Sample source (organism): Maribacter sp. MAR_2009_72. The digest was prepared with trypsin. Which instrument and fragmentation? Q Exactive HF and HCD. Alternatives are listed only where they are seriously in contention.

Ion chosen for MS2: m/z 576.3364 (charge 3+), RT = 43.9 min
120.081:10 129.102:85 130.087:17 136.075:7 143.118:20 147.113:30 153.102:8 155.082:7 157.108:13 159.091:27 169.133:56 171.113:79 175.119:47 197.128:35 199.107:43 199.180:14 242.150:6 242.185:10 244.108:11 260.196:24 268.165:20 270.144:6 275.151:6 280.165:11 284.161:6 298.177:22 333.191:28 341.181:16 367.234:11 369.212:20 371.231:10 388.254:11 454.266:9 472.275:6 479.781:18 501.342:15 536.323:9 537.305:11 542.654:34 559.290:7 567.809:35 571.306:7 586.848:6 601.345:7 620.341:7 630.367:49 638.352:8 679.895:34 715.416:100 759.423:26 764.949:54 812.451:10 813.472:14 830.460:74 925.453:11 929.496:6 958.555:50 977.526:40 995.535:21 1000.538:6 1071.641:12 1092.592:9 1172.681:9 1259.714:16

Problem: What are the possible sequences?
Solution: TPVAVSTIKAEEIQLK (prob. 0.99)

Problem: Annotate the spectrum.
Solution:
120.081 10 ?
129.102 85 y_1-H2O
130.087 17 y_1-NH3
136.075 7 ?
143.118 20 ?
147.113 30 y_1
153.102 8 ?
155.082 7 ?
157.108 13 ?
159.091 27 ?
169.133 56 int. PV-CO
171.113 79 a_2
175.119 47 ?
197.128 35 int. PV
199.107 43 b_2
199.180 14 ?
242.150 6 int. IQ
242.185 10 y_2-H2O
244.108 11 ?
260.196 24 y_2
268.165 20 int. PVA
270.144 6 ?
275.151 6 ?
280.165 11 b_3-H2O
284.161 6 ?
298.177 22 b_3
333.191 28 ?
341.181 16 ?
367.234 11 int. PVAV
369.212 20 b_4
371.231 10 y_3-NH3
388.254 11 y_3
454.266 9 int. PVAVS
472.275 6 ?
479.781 18 y_8²⁺
501.342 15 y_4
536.323 9 y_9²⁺
537.305 11 b_6-H2O
542.654 34 y_15³⁺
559.290 7 ?
567.809 35 ?
571.306 7 ?
586.848 6 y_10²⁺
601.345 7 ?
620.341 7 ?
630.367 49 y_11²⁺
638.352 8 b_7-H2O
679.895 34 y_12²⁺
715.416 100 y_13²⁺
759.423 26 y_6
764.949 54 y_14²⁺
812.451 10 y_7-H2O
813.472 14 y_15²⁺
830.460 74 y_7
925.453 11 ?
929.496 6 ?
958.555 50 y_8
977.526 40 ?
995.535 21 ?
1000.538 6 ?
1071.641 12 y_9
1092.592 9 ?
1172.681 9 y_10
1259.714 16 y_11